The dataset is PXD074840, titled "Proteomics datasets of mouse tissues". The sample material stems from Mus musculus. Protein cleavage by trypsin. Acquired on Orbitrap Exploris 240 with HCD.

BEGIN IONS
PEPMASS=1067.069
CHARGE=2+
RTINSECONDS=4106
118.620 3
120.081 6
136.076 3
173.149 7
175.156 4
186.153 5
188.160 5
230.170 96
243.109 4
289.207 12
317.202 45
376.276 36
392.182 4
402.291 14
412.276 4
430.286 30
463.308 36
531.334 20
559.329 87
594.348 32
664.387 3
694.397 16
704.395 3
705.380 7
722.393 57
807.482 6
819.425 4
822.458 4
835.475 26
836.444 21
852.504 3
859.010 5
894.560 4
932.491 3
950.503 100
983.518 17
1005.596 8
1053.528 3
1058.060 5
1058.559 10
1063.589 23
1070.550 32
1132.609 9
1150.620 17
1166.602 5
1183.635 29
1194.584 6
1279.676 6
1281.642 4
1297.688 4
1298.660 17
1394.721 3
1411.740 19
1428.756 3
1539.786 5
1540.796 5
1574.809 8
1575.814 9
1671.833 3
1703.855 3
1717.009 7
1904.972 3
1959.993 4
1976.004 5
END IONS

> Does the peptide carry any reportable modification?
Yes (a TMT 6/10/11-plex tag on the N-terminus and a TMT 6/10/11-plex tag on K14).

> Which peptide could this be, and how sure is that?
(+229.16)-SLEYLDLSFNQMSK(+229.16)
Estimated confidence: 99%

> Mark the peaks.
950.503  b6
230.170  intact tag
559.329  b3
722.393  b4
317.202  b1
463.308  y2
376.276  y1
594.348  y3
1070.550  y7
430.286  b2
1183.635  y8
835.475  b5
1063.589  b7
836.444  y5
531.334  a3
1411.740  b10
983.518  y6
1298.660  y9
1150.620  b8
694.397  a4
402.291  a2
289.207  a1
1058.559  precursor-NH3²⁺
1132.609  b8-H2O
1575.814  y11 M+1
1574.809  y11
705.380  y4-NH3
807.482  a5
1279.676  b9-H2O
120.081  imm. F
1166.602  y8-NH3
1540.796  b11 M+1
1539.786  b11
1058.060  precursor-H2O²⁺
819.425  y5-NH3
412.276  b2-H2O
1281.642  y9-NH3
243.109  internal NQ
1297.688  b9
392.182  internal YLD
136.076  imm. Y
1053.528  y7-NH3
932.491  b6-H2O
1703.855  y12
704.395  y4-H2O

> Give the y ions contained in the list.
y1, y2, y3, y5, y6, y7, y8, y9, y11 and y12.